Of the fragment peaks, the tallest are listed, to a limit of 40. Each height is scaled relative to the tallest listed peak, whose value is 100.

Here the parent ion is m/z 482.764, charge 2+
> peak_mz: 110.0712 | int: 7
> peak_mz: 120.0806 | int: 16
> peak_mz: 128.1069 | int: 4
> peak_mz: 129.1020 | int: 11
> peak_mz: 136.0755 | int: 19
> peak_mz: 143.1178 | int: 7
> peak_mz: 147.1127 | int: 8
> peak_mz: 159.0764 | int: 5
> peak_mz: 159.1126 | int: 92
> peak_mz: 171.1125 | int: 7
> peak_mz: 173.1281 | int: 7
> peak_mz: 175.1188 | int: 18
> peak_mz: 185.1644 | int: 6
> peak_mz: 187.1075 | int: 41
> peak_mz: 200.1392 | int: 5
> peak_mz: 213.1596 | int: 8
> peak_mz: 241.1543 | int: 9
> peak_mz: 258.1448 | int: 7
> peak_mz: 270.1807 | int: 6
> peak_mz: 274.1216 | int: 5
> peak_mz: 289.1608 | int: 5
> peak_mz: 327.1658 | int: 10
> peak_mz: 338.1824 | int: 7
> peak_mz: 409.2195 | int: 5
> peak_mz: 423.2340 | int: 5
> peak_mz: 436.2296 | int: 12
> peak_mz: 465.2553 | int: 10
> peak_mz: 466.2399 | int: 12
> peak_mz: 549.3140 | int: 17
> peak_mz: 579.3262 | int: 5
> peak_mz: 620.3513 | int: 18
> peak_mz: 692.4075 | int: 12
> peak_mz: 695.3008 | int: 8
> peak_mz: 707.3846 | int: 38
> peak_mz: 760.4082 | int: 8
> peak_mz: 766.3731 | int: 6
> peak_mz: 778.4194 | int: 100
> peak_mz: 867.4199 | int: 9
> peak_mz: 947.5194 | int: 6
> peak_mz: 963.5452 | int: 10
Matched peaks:
120.0806 → imm F
143.1178 → int VA-CO
159.0764 → int AS
159.1126 → a2
171.1125 → int VA
175.1188 → y1
187.1075 → b2
258.1448 → b3
289.1608 → y2
327.1658 → b4-H2O
436.2296 → y3
549.3140 → y4
620.3513 → y5
707.3846 → y6
760.4082 → y7-H2O
778.4194 → y7
Likeliest peptide: SVASAIFNR, secure
Modifications: none
Molecular formula: C42H69N13O13
Monoisotopic mass: 963.5138 Da
Matched intensity: 68%
Bonds covered: 7 of 8
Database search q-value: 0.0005
Residues whose order the peaks leave open: S1-V2

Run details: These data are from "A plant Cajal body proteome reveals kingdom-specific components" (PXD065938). Biological source: Nicotiana benthamiana. Recorded for this sample: material: leaf nuclear fractions and isolated Cajal bodies; extract: fluorescence-activated sorted nuclei and particles, crosslink reversed; method: label-free, Orbitrap Exploris 480, top20 HCD; pooled peak list. Digestion protease: trypsin. The peak lists were processed by MaxQuant, which moves fragments of known charge to their 1+ m/z.